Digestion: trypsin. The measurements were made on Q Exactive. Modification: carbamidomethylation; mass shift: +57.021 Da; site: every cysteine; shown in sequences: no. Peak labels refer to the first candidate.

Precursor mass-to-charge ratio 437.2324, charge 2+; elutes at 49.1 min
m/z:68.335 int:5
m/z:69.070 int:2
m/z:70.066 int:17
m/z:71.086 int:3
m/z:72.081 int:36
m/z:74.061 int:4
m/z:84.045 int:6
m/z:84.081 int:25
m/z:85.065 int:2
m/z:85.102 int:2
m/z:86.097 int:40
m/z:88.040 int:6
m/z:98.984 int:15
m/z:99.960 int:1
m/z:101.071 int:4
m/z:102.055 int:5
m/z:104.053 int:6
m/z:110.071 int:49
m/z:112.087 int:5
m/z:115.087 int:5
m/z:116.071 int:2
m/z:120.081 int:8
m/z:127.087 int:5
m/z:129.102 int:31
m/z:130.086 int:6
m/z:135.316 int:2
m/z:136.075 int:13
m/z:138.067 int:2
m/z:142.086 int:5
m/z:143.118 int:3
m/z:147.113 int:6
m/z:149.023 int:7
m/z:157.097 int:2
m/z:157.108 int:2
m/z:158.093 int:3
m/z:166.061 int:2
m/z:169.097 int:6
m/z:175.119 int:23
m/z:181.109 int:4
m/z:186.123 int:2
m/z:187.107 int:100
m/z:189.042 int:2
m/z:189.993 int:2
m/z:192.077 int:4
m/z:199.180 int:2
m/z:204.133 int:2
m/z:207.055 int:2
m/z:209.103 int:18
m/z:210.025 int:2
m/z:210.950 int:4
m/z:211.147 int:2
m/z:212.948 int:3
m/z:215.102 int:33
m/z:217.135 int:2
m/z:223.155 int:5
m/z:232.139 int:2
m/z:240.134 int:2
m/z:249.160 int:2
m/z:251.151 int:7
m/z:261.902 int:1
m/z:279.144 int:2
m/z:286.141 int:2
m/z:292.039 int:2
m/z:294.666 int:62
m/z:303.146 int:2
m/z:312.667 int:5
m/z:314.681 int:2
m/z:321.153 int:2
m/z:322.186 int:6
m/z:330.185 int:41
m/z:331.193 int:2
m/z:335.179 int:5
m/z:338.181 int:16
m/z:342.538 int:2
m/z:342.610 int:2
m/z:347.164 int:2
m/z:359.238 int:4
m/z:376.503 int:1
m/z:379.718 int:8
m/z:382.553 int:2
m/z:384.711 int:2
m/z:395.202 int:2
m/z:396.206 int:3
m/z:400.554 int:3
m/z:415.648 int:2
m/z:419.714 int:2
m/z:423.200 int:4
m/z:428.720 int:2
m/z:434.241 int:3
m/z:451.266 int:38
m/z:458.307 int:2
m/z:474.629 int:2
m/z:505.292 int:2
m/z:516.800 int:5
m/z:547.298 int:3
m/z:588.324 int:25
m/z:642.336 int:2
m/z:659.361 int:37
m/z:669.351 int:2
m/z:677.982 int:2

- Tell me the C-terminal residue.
  Arginine [R].

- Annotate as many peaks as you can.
  187.107 a(2); 294.666 y(4) 2+; 110.071 H immonium; 330.185 y(5) 2+; 86.097 L/I immonium; 451.266 y(3); 659.361 y(5); 72.081 V immonium; 215.102 b(2); 588.324 y(4); 175.119 y(1); 209.103 int(AH); 338.181 y(2); 136.075 Y immonium; 379.718 y(6) 2+; 251.151 int(HL); 88.040 a(1); 322.186 int(AHL); 223.155 int(HL-CO); 112.087 R-NH3 immonium; 423.200 b(4); 181.109 int(AH-CO); 158.093 y(1)-NH3; 434.241 y(3)-NH3; 428.720 precursor-NH3 2+; 157.108 y(1)-H2O; 321.153 y(2)-NH3; 286.141 b(3); 642.336 y(5)-NH3; 395.202 a(4)

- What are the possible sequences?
  DVAHLYR (very strong)

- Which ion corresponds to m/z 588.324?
  The ion y(4) gives the peak at m/z 588.324; it corresponds to the last 4 residues (HLYR), charge 1+.

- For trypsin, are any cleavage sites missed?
  It has none.

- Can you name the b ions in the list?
  b2, b3 and b4.